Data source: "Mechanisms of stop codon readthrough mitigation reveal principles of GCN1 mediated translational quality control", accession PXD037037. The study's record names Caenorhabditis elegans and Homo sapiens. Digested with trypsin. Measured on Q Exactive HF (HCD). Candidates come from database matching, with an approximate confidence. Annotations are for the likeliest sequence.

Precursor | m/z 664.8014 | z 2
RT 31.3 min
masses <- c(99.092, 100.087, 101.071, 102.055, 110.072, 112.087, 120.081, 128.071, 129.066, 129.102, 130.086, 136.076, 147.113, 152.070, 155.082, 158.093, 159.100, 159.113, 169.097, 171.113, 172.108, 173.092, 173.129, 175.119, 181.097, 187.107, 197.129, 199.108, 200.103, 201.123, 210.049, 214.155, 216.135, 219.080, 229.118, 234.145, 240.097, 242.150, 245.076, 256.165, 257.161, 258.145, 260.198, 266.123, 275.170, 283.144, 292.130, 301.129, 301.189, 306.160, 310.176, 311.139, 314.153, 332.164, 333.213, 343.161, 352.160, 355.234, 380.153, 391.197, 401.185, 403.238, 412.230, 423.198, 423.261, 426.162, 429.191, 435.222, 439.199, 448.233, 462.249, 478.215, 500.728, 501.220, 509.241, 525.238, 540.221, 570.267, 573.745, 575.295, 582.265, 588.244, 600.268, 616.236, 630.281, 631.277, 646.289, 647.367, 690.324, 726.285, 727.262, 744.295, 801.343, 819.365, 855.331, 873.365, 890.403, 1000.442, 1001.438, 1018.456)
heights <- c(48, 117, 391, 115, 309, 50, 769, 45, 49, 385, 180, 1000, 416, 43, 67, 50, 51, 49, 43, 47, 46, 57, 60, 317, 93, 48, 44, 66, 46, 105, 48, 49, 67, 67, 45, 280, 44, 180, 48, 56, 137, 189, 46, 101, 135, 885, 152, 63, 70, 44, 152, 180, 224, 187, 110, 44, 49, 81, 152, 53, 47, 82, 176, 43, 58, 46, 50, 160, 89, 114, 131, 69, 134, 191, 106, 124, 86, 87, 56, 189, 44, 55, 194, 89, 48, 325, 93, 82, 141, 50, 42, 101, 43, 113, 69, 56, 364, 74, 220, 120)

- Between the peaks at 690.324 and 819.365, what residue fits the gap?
  The spacing of 129.041 matches glutamate (E), whose residue mass is 129.043.

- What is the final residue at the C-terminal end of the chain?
  Lysine [K].

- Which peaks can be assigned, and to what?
    147.113 y1 +K
  275.170 y2 +Q
  412.230 y3 +H
  575.295 y4 +Y
  690.324 y5 +D
  819.365 y6 +E
  890.403 y7 +A
  1018.456 y8 +Q
  311.139 b2 +FY
  439.199 b3 +Q
  129.102 y1-H2O
  130.086 y1-NH3
  257.161 y2-H2O
  258.145 y2-NH3
  801.343 y6-H2O
  401.185 y6-H2O²⁺
  873.365 y7-NH3
  1000.442 y8-H2O
  1001.438 y8-NH3
  500.728 y8-H2O²⁺
  501.220 y8-NH3²⁺
  582.265 y9-H2O²⁺
  283.144 a2
  172.108 QA-CO internal
  200.103 QA internal
  245.076 ED internal
  266.123 HQ internal
  292.130 YQ internal
  301.129 YH internal
  429.191 YHQ internal
  101.071 immonium Q
  102.055 immonium E
  110.072 immonium H
  120.081 immonium F
  136.076 immonium Y

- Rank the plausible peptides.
  1. FYQAEDYHQK | near certain, 99%

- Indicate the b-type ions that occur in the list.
  b2 and b3.

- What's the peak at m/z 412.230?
  m/z 412.230 = y3; the last 3 residues (HQK), charge 1+.

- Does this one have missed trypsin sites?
  Zero.